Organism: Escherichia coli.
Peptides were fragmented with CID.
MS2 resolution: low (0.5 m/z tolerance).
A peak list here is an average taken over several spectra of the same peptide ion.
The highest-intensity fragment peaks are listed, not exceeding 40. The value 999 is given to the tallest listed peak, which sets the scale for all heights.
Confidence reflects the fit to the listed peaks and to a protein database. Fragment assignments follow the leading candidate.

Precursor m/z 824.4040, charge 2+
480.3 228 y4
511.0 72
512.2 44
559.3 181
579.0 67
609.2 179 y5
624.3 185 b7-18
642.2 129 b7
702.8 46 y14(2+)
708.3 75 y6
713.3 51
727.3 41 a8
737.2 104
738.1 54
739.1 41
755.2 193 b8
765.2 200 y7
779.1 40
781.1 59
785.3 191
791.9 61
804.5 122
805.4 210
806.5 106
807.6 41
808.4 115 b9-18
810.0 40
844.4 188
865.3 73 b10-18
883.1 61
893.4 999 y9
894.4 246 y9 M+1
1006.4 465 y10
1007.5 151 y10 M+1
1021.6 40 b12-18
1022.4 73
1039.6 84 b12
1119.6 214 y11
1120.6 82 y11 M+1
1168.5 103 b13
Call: AGDGDLLIAGGVESMSR, probability 99%
Modified residues: none | Chemical formula: C67H114N20O26S | Calculated monoisotopic mass: 1646.7934 Da | Explained intensity: 68% | Cleavages seen: 8 of 16 | Protein: 3-oxoadipyl-CoA/3-oxo-5,6-dehydrosuberyl-CoA thiolase (paaJ, P0C7L2) | Protein's organism: Escherichia coli